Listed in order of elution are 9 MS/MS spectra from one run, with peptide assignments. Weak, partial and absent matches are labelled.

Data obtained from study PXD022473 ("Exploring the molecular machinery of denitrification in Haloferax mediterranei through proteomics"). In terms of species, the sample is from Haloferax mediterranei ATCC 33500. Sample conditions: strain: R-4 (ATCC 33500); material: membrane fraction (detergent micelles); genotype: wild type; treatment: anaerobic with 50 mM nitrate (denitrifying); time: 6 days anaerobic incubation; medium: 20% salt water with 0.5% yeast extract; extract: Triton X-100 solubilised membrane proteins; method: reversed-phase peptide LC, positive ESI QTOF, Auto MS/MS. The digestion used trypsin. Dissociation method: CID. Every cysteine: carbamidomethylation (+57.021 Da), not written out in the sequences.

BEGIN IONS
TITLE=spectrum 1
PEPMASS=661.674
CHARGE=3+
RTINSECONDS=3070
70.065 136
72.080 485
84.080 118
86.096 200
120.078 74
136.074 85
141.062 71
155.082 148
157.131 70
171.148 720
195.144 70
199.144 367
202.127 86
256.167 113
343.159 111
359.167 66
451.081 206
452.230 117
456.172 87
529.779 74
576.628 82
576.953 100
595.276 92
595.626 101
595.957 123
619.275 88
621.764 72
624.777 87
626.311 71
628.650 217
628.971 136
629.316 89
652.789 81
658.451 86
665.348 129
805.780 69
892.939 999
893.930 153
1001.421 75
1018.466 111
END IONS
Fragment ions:
452.230 y8(2+)
1018.466 y9 +N(+0.98)
665.348 y12(2+) +VIV
892.939 y17(2+)
595.626 y17(3+)
628.650 y18(3+) +V
199.144 b2 +VV
256.167 b3 +G
171.148 a2
155.082 internal GP
70.065 imm(P)
72.080 imm(V)
84.080 imm(K-17)
86.096 imm(L/I)
595.957 y17(3+) M+1
Match: VVGPDGEVIVN(+0.98)GEEIRDGK [low, 50%]
Neutral mass: 1982.000 Da

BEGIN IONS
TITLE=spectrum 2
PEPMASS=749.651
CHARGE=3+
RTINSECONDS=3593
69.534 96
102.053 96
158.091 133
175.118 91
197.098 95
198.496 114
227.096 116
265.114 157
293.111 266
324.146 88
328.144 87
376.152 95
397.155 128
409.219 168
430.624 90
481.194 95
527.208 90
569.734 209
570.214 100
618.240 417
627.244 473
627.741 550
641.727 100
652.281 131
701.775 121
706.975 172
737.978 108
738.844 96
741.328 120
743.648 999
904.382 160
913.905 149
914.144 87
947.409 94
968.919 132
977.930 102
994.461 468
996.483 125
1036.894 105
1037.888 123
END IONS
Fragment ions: nothing assigned
Match: no confident match
Neutral mass: 2245.931 Da

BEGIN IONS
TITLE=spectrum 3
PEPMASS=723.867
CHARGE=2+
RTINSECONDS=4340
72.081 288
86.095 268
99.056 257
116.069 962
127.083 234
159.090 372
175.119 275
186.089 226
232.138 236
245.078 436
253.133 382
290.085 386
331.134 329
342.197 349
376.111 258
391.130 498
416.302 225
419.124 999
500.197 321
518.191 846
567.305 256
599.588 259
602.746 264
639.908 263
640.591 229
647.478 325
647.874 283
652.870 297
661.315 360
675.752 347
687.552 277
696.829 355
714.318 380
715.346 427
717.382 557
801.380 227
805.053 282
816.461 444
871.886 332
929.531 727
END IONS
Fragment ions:
416.302 y3 +LRK
717.382 y6 +ADD
816.461 y7 +V
929.531 y8 +L
290.085 b2 +(+43.01)-MD
419.124 b3 +E
518.191 b4 +V
801.380 b7 +LVA
391.130 a3
715.346 precursor-17(2+)
72.081 imm(V)
86.095 imm(L/I)
Match: (+43.01)-MDEVLVADDLRK [moderate, 75%]
Neutral mass: 1445.719 Da

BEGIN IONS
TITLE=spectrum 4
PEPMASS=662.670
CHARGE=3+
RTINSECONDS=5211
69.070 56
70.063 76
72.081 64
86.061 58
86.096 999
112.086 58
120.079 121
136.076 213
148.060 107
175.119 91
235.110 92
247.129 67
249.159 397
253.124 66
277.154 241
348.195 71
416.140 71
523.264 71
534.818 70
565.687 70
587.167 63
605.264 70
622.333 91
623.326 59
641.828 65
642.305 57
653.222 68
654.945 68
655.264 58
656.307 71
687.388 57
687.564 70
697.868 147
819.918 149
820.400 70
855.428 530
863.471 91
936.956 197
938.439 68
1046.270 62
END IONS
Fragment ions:
175.119 y1 +R
523.264 y4 +ANY
622.333 y5 +V
863.471 y7 +QL
697.868 y12(2+)
819.918 y14(2+) +ED
855.428 y15(2+) +A
936.956 y16(2+) +Y
277.154 b2 +IY
348.195 b3 +A
249.159 a2
235.110 internal YA
70.063 imm(P)
72.081 imm(V)
86.096 imm(L/I)
112.086 imm(R-17)
136.076 imm(Y)
Match: IYAEDPLLADQLVANYR with a sodium ion in place of a proton (+21.982 Da); the site is not settled [high, 90%]
Neutral mass: 1984.988 Da

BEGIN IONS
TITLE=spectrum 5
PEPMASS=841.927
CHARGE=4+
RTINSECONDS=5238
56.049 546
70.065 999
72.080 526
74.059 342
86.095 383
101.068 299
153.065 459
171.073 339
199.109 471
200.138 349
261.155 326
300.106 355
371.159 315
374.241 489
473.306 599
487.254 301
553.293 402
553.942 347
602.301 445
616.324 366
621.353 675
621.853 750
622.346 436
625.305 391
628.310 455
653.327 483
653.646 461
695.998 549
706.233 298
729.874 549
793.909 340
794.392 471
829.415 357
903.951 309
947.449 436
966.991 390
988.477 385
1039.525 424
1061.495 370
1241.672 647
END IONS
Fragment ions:
74.059 y1(2+) +K
261.155 y2 +N
374.241 y3 +L
473.306 y4 +V
1241.672 y11
621.353 y11(2+)
628.310 b5
729.874 b13(2+)
793.909 b14(2+) +Q
829.415 b15(2+) +A
553.293 b15(3+)
602.301 b16(3+) +M(+15.99)
1061.495 b19(2+) +STE
988.477 b18-17(2+)
199.109 internal PT
70.065 imm(P)
72.080 imm(V)
86.095 imm(L/I)
621.853 y11(2+) M+1
Match: IDVHYNPGHIQAIQAM(+15.99)STEPTGDWLVVLNK selected as M+2 [high, 90%]
Modifications: oxidation on M16
Chemical formula: C150H232N40O46S
Calculated mass: 3361.6765 Da
Bonds covered: 10 of 29
Neutral mass: 3363.679 Da (M+2 peak)

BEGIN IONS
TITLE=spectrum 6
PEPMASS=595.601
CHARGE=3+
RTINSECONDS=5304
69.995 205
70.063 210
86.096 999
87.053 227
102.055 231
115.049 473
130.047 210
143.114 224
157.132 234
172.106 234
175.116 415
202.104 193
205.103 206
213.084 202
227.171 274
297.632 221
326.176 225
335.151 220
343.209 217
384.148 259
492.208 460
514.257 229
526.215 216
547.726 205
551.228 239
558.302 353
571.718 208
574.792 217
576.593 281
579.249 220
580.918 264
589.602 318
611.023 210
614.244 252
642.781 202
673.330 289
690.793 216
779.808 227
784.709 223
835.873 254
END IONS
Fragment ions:
175.116 y1 +R
343.209 y3 +PA
172.106 y3(2+)
558.302 y5 +TN
673.330 y6 +D
642.781 y11(2+)
835.873 y15(2+)
576.593 y16(3+) +G
115.049 b2 +GG
326.176 y3-17
589.602 precursor-18(3+)
70.063 imm(P)
86.096 imm(L/I)
102.055 imm(E)
Match: GGGSELLDMLTDTNPAR + a calcium ion in place of two protons (+37.947 Da) (site open) [very low, 30%]
Neutral mass: 1783.781 Da

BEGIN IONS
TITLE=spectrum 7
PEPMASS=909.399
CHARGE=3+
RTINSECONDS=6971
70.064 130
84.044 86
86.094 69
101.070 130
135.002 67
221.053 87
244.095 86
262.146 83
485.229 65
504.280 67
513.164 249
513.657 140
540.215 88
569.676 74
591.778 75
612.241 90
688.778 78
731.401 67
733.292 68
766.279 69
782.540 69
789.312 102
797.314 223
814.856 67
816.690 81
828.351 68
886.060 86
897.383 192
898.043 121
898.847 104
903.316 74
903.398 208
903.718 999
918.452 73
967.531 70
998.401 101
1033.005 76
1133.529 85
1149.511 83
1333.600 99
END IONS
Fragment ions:
262.146 y2 +SR
504.280 y4 +LE
731.401 y6 +NI
1133.529 y10
1333.600 y12 +AE
1149.511 y21(2+)
244.095 b2 +QD
540.215 b5-18
101.070 a1
903.398 precursor-18(3+)
903.718 precursor-17(3+)
84.044 imm(E-18)
86.094 imm(L/I)
Match: QDGQEQADDIIAAAESDAENILESR + a calcium ion in place of two protons (+37.947 Da) (site open) [low, 40%]
Neutral mass: 2725.175 Da

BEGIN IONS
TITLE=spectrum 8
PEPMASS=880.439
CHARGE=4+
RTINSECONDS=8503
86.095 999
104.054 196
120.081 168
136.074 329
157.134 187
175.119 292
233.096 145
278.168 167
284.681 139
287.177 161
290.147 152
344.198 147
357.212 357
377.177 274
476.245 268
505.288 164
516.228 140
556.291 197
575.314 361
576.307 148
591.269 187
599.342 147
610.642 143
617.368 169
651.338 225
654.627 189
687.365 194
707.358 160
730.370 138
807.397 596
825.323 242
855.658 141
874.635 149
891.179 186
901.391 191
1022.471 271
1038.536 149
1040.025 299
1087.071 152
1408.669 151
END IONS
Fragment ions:
175.119 y1 +R
290.147 y2 +D
377.177 y3 +S
476.245 y4 +V
575.314 y5 +V
807.397 y7 +TM
1408.669 y13
1038.536 y19(2+)
357.212 b4
617.368 b6 +FL
233.096 internal TM
344.198 internal PVF
86.095 imm(L/I)
104.054 imm(M)
120.081 imm(F)
136.074 imm(Y)
Match: TALAFLGMNYMDLPNPVFIGDTLSQTMVVSDR selected as M+2 [moderate, 80%]; TALAFLGMN(+0.98)YMDLPNPVFIGDTLSQTMVVSDR selected as M+1 [very low, 5%]
Neutral mass: 3517.727 Da (M+2 peak)

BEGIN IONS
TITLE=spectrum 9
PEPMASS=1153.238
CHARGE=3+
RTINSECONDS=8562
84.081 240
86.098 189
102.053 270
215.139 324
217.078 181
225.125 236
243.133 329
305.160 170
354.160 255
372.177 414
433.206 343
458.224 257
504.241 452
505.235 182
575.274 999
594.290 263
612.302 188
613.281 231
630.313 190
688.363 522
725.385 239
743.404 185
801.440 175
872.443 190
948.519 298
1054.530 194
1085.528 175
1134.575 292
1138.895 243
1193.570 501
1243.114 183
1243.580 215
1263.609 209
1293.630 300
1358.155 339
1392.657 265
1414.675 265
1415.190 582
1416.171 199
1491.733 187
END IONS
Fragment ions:
433.206 y3 +EER
504.241 y4 +A
575.274 y5 +A
688.363 y6 +L
801.440 y7 +L
948.519 y8 +F
1134.575 y10 +GE
1263.609 y11 +E
1392.657 y12 +E
1491.733 y13 +V
1085.528 y19(2+)
1193.570 y21(2+) +ES
1243.114 y22(2+) +V
1293.630 y23(2+) +T
1358.155 y24(2+) +E
1414.675 y25(2+) +L
243.133 b2 +EL
372.177 b3 +E
630.313 b5 +SK(+43.01)
743.404 b6 +L
872.443 b7 +E
225.125 b2-18
354.160 b3-18
612.302 b5-18
613.281 b5-17
725.385 b6-18
1054.530 b9-18
102.053 a1
215.139 a2
86.098 imm(L/I)
Match: ELESK(+43.01)LETVESELHDIAVEEGEFLLAAEER [high, 90%]
Modifications: carbamylation on K5
Chemical formula: C149H237N37O57
Calculated mass: 3456.6784 Da
Bonds covered: 18 of 29
Neutral mass: 3456.692 Da